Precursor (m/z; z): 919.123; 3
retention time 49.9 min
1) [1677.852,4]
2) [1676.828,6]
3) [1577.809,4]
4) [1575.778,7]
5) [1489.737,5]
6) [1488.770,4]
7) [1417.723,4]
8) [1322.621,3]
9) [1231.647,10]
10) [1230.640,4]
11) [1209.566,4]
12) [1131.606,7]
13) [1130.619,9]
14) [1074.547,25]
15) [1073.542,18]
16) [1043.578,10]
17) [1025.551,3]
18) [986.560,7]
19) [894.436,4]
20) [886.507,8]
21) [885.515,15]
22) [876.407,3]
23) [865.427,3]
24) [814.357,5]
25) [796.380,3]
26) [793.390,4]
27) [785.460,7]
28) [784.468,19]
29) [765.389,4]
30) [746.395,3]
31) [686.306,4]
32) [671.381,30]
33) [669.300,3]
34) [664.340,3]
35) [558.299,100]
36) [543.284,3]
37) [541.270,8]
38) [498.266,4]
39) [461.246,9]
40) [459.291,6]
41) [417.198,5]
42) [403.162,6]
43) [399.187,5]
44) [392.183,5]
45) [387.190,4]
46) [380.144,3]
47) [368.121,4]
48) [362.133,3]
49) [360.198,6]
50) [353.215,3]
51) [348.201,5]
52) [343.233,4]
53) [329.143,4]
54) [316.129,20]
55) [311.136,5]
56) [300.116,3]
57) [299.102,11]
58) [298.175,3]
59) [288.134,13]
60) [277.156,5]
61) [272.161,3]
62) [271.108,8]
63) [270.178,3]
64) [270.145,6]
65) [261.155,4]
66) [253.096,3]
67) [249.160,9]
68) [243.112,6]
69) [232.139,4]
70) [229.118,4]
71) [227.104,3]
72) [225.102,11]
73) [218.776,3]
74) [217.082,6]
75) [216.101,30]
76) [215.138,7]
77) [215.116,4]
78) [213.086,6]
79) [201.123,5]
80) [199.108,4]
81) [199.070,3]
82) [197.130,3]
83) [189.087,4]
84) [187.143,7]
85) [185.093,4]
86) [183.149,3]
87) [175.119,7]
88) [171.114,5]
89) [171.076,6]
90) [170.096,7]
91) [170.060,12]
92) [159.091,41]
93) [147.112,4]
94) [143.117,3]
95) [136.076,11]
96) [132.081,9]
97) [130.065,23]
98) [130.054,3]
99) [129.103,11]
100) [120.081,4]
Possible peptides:
- WESTVEPIHTSAGETSGTTLLPTGAGR [secure]
PTMs: none
Bonds covered: 18 of 26
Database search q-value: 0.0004
Residues the ladder does not order: W1-E2, T4-H9, G13-E14, G24-A25
Ion assignments: {"159.091": "imm W", "171.076": "internal ST-H2O", "171.114": "internal PT-CO", "175.119": "y1+", "187.143": "internal TL-CO", "189.087": "internal ST", "197.130": "internal TL-H2O", "199.070": "internal ES-H2O", "199.108": "internal PT", "201.123": "internal TV", "215.116": "y2-NH3+", "215.138": "internal TL", "217.082": "internal ES", "227.104": "internal EP", "229.118": "internal VE", "232.139": "y2+", "288.134": "a2+", "316.129": "b2+", "348.201": "internal PIH", "360.198": "y4+", "403.162": "b3+", "417.198": "internal ESTV", "461.246": "y5+", "541.270": "y6-NH3+", "558.299": "y6+", "671.381": "y7+", "784.468": "y8+", "876.407": "b17-H2O++", "885.515": "y9+", "986.560": "y10+", "1043.578": "y11+", "1130.619": "y12+", "1231.647": "y13+", "1417.723": "y15+", "1488.770": "y16+", "1575.778": "y17+", "1676.828": "y18+"}

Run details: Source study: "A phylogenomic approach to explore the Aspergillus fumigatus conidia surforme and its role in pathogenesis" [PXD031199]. The enzyme used for digestion was trypsin. The mass spectrometer used for acquisition was Q Exactive HF.